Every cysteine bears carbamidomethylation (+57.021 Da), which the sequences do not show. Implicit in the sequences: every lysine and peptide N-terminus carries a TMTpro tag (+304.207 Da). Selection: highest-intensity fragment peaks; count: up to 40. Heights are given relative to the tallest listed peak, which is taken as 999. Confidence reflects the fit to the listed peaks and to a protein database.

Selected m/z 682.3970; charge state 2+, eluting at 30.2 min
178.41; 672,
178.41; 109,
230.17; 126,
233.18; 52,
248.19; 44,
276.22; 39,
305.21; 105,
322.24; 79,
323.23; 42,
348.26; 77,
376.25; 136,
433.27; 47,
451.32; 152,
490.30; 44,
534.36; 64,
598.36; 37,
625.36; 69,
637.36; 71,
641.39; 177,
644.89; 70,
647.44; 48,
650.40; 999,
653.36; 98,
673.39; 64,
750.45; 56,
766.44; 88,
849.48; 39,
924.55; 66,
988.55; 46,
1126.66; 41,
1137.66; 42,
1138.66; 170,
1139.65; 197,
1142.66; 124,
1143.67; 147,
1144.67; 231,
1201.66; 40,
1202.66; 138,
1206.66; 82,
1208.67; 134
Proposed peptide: AGGFLM[Dioxidation]K
Confidence: 40%
Lower-ranked matches: something else, probability 60%
Observed mass: 1362.779 Da
Interpreted peaks:
* 305.21 = intact tag
* 348.26 = a1+
* 376.25 = b1+
* 433.27 = b2+
* 451.32 = y1+
* 490.30 = b3+
* 637.36 = b4+
* 673.39 = prec-H2O++
* 750.45 = b5+
* 988.55 = y6+

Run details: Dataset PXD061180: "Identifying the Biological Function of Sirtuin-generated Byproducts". Source species: Homo sapiens. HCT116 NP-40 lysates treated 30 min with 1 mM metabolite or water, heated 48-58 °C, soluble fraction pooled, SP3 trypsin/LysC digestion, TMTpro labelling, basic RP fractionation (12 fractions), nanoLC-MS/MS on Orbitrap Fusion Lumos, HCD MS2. Recorded for this sample: strain: HCT116; material: cell lysate; extract: soluble fraction after 48-58 °C heat gradient; multiplexed treatments: water control, O-acetyl-ADP-ribose, ADP-ribose, nicotinamide, NAD, AMP (1 mM each). Digestion was done with trypsin. Instrument: Orbitrap Fusion Lumos, HCD.